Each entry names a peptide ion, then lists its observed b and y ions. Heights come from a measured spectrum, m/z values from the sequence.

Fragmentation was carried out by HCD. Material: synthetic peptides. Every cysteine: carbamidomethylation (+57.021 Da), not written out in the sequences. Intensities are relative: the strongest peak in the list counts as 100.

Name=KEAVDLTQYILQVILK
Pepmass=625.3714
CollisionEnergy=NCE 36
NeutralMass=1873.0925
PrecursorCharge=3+
ProductMz  I          assignment
================================
147.113    26         y1
258.145    5          b2
260.197    35         y2
329.182    4          b3
373.281    28         y3
379.208    13         b7^2+
428.250    14         b4
472.349    25         y4
543.277    66         b5
600.408    35         y5
656.361    54         b6
713.492    100        y6
757.409    13         b7
826.576    39         y7
885.468    41         b8
989.639    44         y8
1048.531   26         b9
1117.698   4          y9

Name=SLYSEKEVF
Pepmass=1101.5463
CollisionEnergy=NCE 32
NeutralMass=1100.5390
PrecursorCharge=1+
ProductMz  I          assignment
================================
201.123    28         b2
364.187    28         b3
451.219    13         b4
522.292    29         y4
580.261    14         b5
708.356    12         b6
738.367    8          y6
837.399    100        b7
936.467    37         b8

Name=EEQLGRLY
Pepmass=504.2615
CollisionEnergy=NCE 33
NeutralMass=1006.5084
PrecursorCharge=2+
ProductMz  I          assignment
================================
182.081    15         y1
259.092    6          b2
295.165    5          y2
311.190    1          y5^2+
387.151    5          b3
451.266    6          y3
508.288    100        y4
621.372    55         y5
713.358    3          b6
749.430    33         y6
826.442    1          b7
878.473    2          y7

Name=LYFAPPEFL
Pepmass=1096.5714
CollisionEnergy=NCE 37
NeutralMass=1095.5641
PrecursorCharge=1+
ProductMz  I          assignment
================================
132.102    7          y1
277.155    47         b2
279.170    31         y2
408.213    2          y3
424.223    6          b3
495.260    1          b4
505.266    42         y4
602.318    100        y5

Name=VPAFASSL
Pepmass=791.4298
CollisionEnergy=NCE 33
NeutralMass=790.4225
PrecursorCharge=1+
ProductMz  I          assignment
================================
132.102    4          y1
197.128    59         b2
219.134    11         y2
268.166    100        b3
306.166    14         y3
415.234    73         b4
486.271    85         b5
524.271    16         y5
573.303    20         b6
660.335    7          b7
692.361    64         y7